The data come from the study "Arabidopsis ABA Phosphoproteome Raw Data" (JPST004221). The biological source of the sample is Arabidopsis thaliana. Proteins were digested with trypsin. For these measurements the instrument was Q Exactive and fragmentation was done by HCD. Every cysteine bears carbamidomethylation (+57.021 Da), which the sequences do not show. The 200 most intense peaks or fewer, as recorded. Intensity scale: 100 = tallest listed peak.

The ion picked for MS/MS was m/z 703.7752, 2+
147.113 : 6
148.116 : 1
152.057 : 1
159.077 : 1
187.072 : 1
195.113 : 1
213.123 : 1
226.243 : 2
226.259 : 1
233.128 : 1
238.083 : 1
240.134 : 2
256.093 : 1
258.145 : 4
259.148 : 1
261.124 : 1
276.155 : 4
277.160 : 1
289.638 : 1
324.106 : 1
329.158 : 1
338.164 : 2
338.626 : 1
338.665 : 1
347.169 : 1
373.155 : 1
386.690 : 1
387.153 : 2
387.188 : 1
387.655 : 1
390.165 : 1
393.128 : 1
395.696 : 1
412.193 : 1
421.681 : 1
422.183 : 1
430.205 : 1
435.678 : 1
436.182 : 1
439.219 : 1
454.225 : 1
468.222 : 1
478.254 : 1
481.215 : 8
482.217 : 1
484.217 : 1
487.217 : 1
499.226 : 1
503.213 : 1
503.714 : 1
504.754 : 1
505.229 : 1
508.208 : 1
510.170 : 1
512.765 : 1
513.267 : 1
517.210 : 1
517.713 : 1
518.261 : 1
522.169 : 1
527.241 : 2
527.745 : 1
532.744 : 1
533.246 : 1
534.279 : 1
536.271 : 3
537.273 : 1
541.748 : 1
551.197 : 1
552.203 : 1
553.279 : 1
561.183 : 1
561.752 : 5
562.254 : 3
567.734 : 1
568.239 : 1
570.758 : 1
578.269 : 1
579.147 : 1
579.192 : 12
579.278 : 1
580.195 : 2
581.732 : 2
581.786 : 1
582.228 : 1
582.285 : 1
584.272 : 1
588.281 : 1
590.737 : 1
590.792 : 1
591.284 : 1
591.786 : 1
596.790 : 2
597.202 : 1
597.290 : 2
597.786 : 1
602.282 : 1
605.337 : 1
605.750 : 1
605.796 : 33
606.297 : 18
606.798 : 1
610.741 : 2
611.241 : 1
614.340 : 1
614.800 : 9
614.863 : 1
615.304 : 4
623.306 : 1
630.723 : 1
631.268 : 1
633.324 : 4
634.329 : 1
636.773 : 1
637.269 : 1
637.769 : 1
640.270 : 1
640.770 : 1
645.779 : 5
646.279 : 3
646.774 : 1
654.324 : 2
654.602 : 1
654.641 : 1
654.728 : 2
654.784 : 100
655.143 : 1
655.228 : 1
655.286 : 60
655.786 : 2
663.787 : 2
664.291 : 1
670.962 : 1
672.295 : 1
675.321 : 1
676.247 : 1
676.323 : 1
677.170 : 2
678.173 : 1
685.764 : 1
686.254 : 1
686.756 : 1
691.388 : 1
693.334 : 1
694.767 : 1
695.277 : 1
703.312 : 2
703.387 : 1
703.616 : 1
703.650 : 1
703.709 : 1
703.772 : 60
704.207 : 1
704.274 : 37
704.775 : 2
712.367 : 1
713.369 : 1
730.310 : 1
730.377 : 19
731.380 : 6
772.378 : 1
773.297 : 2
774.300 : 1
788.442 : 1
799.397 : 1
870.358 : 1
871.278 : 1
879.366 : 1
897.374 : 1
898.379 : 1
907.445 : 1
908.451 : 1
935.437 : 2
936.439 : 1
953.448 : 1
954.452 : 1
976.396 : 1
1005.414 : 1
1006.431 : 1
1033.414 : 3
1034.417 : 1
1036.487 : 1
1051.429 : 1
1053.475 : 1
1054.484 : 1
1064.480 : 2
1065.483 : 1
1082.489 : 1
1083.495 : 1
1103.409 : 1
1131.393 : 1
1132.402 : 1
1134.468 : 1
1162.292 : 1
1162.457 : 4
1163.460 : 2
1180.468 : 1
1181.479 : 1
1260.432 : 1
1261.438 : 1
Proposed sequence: GES[Phospho]RS[Phospho]PPPYEK 99%
Mass error: +3.0 ppm | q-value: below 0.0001 | Precursor neutral mass: 1405.536 Da
Fragment annotation:
- 147.113: y1
- 148.116: y1 M+1
- 159.077: a2
- 187.072: b2
- 195.113: internal PP
- 233.128: internal PY-CO
- 256.093: b3-H3PO4
- 258.145: y2-H2O
- 259.148: y2-H2O M+1
- 261.124: internal PY
- 276.155: y2
- 277.160: y2 M+1
- 324.106: internal S[Phospho]R
- 338.626: b6-H3PO4 2+
- 387.153: b7-H3PO4 2+
- 387.655: b7-H3PO4 2+ M+1
- 390.165: internal PYE
- 412.193: b4-H3PO4
- 435.678: b8-H3PO4 2+
- 436.182: b8-H3PO4 2+ M+1
- 439.219: y3
- 478.254: y8-H3PO4 2+
- 487.217: internal PPYE
- 510.170: b4
- 517.210: b9-H3PO4 2+
- 517.713: b9-H3PO4 2+ M+1
- 518.261: y4-H2O
- 527.241: y8 2+
- 527.745: y8 2+ M+1
- 536.271: y4
- 537.273: y4 M+1
- 561.752: y9-H3PO4 2+
- 562.254: y9-H3PO4 2+ M+1
- 579.192: b5-H3PO4
- 580.195: b5-H3PO4 M+1
- 581.732: b10-H3PO4 2+
- 582.228: b10-H3PO4 2+ M+1
- 584.272: internal PPPYE
- 610.741: y9 2+
- 611.241: y9 2+ M+1
- 630.723: b10 2+
- 633.324: y5
- 634.329: y5 M+1
- 654.784: p-H3PO4 2+
- 655.286: p-H3PO4 2+ M+1
- 655.786: p-H3PO4 2+ M+2
- 676.247: b6-H3PO4
- 677.170: b5
- 678.173: b5 M+1
- 694.767: p-H2O 2+
- 703.772: p 2+
- 704.274: p 2+ M+1
- 704.775: p 2+ M+2
- 712.367: y6-H2O
- 713.369: y6-H2O M+1
- 730.377: y6
- 731.380: y6 M+1
- 773.297: b7-H3PO4
- 774.300: b7-H3PO4 M+1
- 799.397: y7-H3PO4
- 870.358: b8-H3PO4
- 871.278: b7
- 879.366: y7-H2O
- 897.374: y7
- 898.379: y7 M+1
- 1033.414: b9-H3PO4
- 1034.417: b9-H3PO4 M+1
- 1053.475: y8
- 1054.484: y8 M+1
- 1131.393: b9
- 1132.402: b9 M+1
- 1162.457: b10-H3PO4
- 1163.460: b10-H3PO4 M+1
- 1260.432: b10
- 1261.438: b10 M+1